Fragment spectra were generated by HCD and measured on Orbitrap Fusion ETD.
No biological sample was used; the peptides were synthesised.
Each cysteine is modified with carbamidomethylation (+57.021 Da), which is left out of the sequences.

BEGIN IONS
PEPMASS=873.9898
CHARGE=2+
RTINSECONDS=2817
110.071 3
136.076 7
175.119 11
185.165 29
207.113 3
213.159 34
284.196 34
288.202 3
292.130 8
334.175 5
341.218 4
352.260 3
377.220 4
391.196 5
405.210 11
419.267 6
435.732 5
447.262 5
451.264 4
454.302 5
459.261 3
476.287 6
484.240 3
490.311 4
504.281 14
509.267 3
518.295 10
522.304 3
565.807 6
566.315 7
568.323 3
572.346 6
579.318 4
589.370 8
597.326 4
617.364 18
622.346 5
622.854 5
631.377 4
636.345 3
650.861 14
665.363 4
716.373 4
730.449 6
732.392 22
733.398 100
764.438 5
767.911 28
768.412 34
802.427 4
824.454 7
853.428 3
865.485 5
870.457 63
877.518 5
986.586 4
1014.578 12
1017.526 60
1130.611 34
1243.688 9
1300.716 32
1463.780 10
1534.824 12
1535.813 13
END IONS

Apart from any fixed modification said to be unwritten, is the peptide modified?
Modifications to report: none.

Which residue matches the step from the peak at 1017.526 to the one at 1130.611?
Measured gap 113.085 versus residue mass 113.084: a match to leucine or isoleucine (L/I).

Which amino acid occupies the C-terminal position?
It is arginine (R).

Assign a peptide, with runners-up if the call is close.
VIAYGLLFHPNAYLR (99%)

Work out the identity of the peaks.
110.071 [immonium H]; 136.076 [immonium Y]; 175.119 [y1]; 185.165 [a2]; 213.159 [b2]; 284.196 [b3]; 288.202 [y2]; 292.130 [internal AYG]; 334.175 [internal YGL]; 405.210 [internal IAYG]; 419.267 [a4]; 435.732 [y7++]; 447.262 [b4]; 451.264 [y3]; 476.287 [a5]; 504.281 [b5]; 509.267 [y8++]; 522.304 [y4]; 565.807 [y9++]; 566.315 [y9++ iso1]; 589.370 [a6]; 617.364 [b6]; 622.346 [y10++]; 622.854 [y10++ iso1]; 636.345 [y5]; 650.861 [y11++]; 716.373 [y6-NH3]; 730.449 [b7]; 732.392 [y12++]; 733.398 [y6]; 767.911 [y13++]; 768.412 [y13++ iso1]; 824.454 [y14++]; 853.428 [y7-NH3]; 870.457 [y7]; 877.518 [b8]; 986.586 [a9]; 1014.578 [b9]; 1017.526 [y8]; 1130.611 [y9]; 1243.688 [y10]; 1300.716 [y11]; 1463.780 [y12]; 1534.824 [y13]; 1535.813 [y13 iso1]

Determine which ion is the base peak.
You are looking at y6 at m/z 733.398, which corresponds to the last 6 residues (PNAYLR), charge 1+.

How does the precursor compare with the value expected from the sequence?
m/z calculated: 873.9881. Resulting error: +1.9 ppm.